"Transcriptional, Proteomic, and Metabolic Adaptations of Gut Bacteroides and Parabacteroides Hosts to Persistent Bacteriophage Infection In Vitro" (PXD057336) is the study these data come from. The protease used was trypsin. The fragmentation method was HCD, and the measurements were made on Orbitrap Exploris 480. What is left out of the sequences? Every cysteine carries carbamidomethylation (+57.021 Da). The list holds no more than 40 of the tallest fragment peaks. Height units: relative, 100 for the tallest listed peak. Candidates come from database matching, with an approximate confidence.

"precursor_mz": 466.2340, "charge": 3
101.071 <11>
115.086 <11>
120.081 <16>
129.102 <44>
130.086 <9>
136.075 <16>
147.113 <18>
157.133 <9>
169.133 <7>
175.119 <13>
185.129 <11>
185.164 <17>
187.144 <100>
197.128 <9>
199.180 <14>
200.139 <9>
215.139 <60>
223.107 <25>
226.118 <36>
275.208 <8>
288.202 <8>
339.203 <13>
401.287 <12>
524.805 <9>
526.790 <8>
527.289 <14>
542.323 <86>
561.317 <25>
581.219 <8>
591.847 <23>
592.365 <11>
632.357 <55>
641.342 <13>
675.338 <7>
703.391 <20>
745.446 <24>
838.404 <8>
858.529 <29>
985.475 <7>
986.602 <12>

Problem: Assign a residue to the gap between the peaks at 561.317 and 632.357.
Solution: Subtraction gives 71.040, which matches the residue mass of alanine (A) (71.037).

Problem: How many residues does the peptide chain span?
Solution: Length: 13 residues.

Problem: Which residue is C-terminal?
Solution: Arginine (R)

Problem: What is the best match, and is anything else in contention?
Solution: SYGSADLAACLLR [near certain, 99%]

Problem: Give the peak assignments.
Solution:
immonium Y	136.08
y1+	175.12
a2+	223.11
y2+	288.20
y3+	401.29
y4+	561.32
b6+	581.22
y5+	632.36
y6+	703.39

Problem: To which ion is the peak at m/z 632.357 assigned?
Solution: The ion y5+ accounts for m/z 632.357: the last 5 residues (ACLLR), charge 1+.

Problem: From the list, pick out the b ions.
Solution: b6.

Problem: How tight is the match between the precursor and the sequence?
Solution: m/z (calc) = 466.2345; error = -1.1 ppm.

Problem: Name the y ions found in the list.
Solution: y1, y2, y3, y4, y5 and y6.